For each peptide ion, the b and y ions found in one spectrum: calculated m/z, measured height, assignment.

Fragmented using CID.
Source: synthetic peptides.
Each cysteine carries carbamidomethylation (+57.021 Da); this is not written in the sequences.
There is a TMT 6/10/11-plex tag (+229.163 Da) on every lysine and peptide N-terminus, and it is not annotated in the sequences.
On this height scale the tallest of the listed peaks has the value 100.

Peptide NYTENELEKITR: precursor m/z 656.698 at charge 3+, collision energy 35
> 276.167,4 <y2+>
> 344.213,13 <b1+>
> 373.758,52 <y4++>
> 389.251,5 <y3+>
> 438.279,4 <y5++>
> 494.821,99 <y6++>
> 507.276,13 <b2+>
> 559.343,9 <y7++>
> 608.324,20 <b3+>
> 616.364,100 <y8++>
> 680.885,8 <y9++>
> 731.409,20 <y10++>
> 737.367,46 <b4+>
> 746.509,8 <y4+>
> 790.422,1 <b9++>
> 812.941,42 <y11++>
> 846.964,25 <b10++>
> 851.410,19 <b5+>
> 875.551,39 <y5+>
> 897.488,75 <b11++>
> 980.452,47 <b6+>
> 988.635,4 <y6+>
> 1093.536,4 <b7+>
> 1117.678,2 <y7+>
> 1222.579,16 <b8+>
> 1360.763,1 <y9+>

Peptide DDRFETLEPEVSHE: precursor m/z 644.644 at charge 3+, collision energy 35
> 285.119,10 <y2+>
> 300.635,1 <y5++>
> 308.666,2 <b3++>
> 345.197,11 <b1+>
> 372.151,9 <y3+>
> 413.682,1 <y7++>
> 446.722,8 <b5++>
> 460.224,8 <b2+>
> 471.220,6 <y4+>
> 497.246,3 <b6++>
> 520.748,1 <y9++>
> 553.788,11 <b7++>
> 585.270,1 <y10++>
> 600.262,4 <y5+>
> 616.325,4 <b3+>
> 618.309,60 <b8++>
> 658.804,1 <y11++>
> 666.835,5 <b9++>
> 697.315,12 <y6+>
> 731.357,74 <b10++>
> 736.854,3 <y12++>
> 763.394,1 <b4+>
> 780.891,66 <b11++>
> 794.368,17 <y13++>
> 824.407,100 <b12++>
> 826.358,5 <y7+>
> 892.436,2 <b5+>
> 1040.490,2 <y9+>
> 1235.611,4 <b8+>

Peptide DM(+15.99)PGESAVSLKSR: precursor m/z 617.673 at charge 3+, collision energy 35
> 262.151,2 <y2+>
> 310.208,2 <y3++>
> 345.197,42 <b1+>
> 366.750,6 <y4++>
> 410.266,15 <y5++>
> 459.800,7 <y6++>
> 492.233,23 <b2+>
> 495.319,13 <y7++>
> 538.835,100 <y8++>
> 589.285,2 <b3+>
> 603.356,13 <y9++>
> 619.409,1 <y3+>
> 631.867,7 <y10++>
> 646.307,9 <b4+>
> 680.393,84 <y11++>
> 732.493,10 <y4+>
> 753.911,63 <y12++>
> 775.349,30 <b5+>
> 795.434,21 <b11++>
> 819.525,24 <y5+>
> 838.950,26 <b12++>
> 862.381,4 <b6+>
> 918.593,8 <y6+>
> 933.419,13 <b7+>
> 989.630,2 <y7+>
> 1032.487,3 <b8+>
> 1076.662,5 <y8+>
> 1205.705,2 <y9+>